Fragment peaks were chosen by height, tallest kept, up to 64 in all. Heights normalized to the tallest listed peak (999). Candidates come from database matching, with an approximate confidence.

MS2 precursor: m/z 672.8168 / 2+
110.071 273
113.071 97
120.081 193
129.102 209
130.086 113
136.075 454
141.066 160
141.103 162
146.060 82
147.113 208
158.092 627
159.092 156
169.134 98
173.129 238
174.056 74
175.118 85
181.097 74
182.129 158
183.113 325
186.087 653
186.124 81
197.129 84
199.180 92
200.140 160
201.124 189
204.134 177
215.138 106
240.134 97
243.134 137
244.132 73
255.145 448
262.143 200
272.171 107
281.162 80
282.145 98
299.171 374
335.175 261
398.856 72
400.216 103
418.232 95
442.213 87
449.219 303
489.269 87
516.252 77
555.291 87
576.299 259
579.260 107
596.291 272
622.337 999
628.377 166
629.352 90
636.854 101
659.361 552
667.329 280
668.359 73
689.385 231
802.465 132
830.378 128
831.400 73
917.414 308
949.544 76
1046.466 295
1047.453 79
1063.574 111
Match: NALESYAFNM(cam)K, probability 0.75
Measured neutral mass: 1343.619 Da
Peaks accounted for: imm F = 120.081, y1-H2O = 129.102, y1-NH3 = 130.086, imm Y = 136.075, y1 = 147.113, a2 = 158.092, b2 = 186.087, b3-H2O = 281.162, b3-NH3 = 282.145, b3 = 299.171, y2 = 335.175, y3 = 449.219, y4-NH3 = 579.260, y4 = 596.291, y5 = 667.329, y6 = 830.378, y7 = 917.414, y8 = 1046.466

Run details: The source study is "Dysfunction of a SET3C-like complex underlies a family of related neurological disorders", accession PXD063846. The sample was obtained from Mus musculus. Sample conditions: strain: Flp-In T-REx 293; material: cells; genotype: TBLR1 knockout; treatment: bait: wild-type TBLR1-mCherry. Digestion enzyme: trypsin. Fragmentation: HCD.